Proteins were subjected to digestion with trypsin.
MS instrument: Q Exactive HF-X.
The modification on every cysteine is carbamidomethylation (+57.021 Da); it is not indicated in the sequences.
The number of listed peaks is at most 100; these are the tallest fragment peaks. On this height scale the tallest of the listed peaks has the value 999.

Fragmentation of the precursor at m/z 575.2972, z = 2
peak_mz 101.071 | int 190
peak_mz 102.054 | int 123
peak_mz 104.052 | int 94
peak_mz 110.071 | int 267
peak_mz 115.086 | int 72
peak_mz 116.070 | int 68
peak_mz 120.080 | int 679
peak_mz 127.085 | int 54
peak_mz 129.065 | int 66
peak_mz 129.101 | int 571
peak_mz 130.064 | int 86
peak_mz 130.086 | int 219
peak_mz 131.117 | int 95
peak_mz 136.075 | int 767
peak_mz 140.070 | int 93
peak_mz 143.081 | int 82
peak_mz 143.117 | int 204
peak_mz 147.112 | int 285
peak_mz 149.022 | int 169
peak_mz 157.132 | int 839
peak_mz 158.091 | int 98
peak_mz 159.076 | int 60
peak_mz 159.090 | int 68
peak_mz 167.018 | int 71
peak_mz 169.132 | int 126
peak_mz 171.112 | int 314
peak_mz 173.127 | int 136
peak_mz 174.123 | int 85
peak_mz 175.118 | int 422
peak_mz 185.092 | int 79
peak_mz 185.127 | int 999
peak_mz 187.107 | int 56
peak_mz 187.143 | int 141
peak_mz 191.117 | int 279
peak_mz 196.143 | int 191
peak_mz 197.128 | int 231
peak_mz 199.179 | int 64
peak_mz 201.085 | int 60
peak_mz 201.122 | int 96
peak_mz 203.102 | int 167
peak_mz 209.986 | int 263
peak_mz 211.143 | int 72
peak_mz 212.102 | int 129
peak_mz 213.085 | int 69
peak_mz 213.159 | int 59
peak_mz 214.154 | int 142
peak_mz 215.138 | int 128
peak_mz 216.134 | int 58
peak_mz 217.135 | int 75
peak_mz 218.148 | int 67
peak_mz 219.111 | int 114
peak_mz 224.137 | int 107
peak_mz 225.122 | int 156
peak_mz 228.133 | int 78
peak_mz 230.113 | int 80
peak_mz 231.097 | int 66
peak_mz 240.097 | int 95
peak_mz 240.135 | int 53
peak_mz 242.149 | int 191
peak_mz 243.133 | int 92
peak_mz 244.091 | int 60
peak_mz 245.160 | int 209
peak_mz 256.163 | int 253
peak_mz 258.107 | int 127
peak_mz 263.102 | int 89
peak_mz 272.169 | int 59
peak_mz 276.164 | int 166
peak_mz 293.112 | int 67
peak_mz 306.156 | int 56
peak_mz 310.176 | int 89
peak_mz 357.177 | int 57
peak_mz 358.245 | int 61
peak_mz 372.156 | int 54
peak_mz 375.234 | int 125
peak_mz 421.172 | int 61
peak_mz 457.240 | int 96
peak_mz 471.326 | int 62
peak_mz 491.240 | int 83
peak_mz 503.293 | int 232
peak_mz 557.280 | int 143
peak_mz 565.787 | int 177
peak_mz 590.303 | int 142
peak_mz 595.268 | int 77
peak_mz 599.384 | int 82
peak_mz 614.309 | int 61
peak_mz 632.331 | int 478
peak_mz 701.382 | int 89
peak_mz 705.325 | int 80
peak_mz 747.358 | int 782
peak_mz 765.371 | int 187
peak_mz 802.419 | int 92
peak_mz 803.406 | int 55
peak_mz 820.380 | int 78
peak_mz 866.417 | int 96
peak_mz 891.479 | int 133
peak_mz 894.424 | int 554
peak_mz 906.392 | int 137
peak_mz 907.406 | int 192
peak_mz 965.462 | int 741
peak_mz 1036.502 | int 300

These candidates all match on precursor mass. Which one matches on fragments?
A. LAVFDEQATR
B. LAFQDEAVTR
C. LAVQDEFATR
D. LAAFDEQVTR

D
Count of matched b and y ions: 7 for A, 6 for B, 7 for C and 11 for D.

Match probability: 99%
Assigned peaks:
101.071 → imm Q
102.054 → imm E
120.080 → imm F
157.132 → a2
158.091 → y1-NH3
175.118 → y1
185.127 → b2
256.163 → b3
276.164 → y2
357.177 → EQV internal
375.234 → y3
503.293 → y4
632.331 → y5
747.358 → y6
894.424 → y7
965.462 → y8
1036.502 → y9